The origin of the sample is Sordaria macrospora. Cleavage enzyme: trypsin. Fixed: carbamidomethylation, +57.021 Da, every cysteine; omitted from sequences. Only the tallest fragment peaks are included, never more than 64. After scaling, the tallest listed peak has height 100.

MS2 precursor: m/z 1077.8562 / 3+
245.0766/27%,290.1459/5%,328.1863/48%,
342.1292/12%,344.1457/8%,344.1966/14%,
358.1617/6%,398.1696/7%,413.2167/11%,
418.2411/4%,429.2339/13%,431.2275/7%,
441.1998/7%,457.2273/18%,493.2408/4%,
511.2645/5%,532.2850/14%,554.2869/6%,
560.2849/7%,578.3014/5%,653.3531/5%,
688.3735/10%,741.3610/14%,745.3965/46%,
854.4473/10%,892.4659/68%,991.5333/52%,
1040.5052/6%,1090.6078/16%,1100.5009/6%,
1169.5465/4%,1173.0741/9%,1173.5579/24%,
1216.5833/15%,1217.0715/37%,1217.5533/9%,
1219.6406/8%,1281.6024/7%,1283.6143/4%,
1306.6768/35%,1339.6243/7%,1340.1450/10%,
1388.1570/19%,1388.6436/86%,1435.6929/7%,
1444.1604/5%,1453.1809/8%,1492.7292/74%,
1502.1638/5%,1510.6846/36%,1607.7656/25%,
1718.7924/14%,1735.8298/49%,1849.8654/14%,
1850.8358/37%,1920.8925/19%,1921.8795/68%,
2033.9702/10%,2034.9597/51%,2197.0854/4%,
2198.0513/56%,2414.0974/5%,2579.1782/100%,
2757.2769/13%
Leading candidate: LVDEPVFSFYLADQDGESEVVFGGVNKDR, probability 99%
Formula: C145H215N35O49 | Theoretical neutral mass: 3230.5408 Da | Mass error: +1.9 ppm | Bonds covered: 24 of 28 | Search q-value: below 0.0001 | Organism: Sordaria macrospora | Precursor neutral mass: 3230.547 Da | Order not fixed by the main ion series: L1-D3, G24-V25, D28-R29
Ion assignments: 245.08 (internal-DE) | 290.15 (y2) | 328.19 (b3) | 342.13 (internal-DEP) | 344.15 (internal-VDE) | 344.20 (internal-PVF) | 398.17 (internal-SFY) | 418.24 (y3) | 429.23 (a4) | 431.23 (internal-PVFS) | 441.20 (internal-VDEP) | 457.23 (b4) | 532.29 (y4) | 554.29 (b5) | 578.30 (internal-PVFSF) | 653.35 (b6) | 688.37 (y6) | 741.36 (internal-PVFSFY) | 745.40 (y7) | 892.47 (y8) | 991.53 (y9) | 1090.61 (y10) | 1173.07 (y21++) | 1216.58 (y22++) | 1219.64 (y11) | 1281.60 (y23-NH3++) | 1306.68 (y12) | 1339.62 (y24++) | 1388.16 (y25++) | 1435.69 (y13) | 1444.16 (y26-NH3++) | 1492.73 (y14) | 1607.77 (y15) | 1718.79 (y16-NH3) | 1735.83 (y16) | 1850.84 (y17) | 1921.88 (y18) | 2034.96 (y19) | 2198.05 (y20) | 2414.10 (y22-H2O) | 2579.18 (y23) | 2757.28 (y25-H2O)